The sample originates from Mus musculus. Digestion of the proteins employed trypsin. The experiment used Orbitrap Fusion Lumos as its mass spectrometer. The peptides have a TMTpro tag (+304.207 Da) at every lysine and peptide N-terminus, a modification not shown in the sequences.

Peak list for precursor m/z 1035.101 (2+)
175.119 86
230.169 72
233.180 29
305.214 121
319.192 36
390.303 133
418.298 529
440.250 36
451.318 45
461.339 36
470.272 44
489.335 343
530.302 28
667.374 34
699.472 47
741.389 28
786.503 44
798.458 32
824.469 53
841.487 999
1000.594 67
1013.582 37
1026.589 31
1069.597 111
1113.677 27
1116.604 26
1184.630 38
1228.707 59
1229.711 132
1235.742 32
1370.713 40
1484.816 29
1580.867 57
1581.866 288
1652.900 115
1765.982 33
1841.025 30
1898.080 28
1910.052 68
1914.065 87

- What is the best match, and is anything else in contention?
  LAPLSVDIDPTIQQVR 0.99

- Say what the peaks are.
  y1 = 175.119; intact tag = 305.214; a1 = 390.303; b1 = 418.298; internal-PTIQ = 440.250; a2 = 461.339; b2 = 489.335; y4 = 530.302; internal-PTIQQV = 667.374; b4 = 699.472; b5 = 786.503; y7-NH3 = 824.469; y7 = 841.487; b7 = 1000.594; precursor-NH3 2+ = 1026.589; y9 = 1069.597; b8 = 1113.677; y10 = 1184.630; b9 = 1228.707; y12 = 1370.713; y14 = 1580.867

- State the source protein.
  Keratin, type II cytoskeletal 7 (Krt7, Q9DCV7), residues 67 to 82.

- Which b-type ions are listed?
  b1, b2, b4, b5, b7, b8 and b9.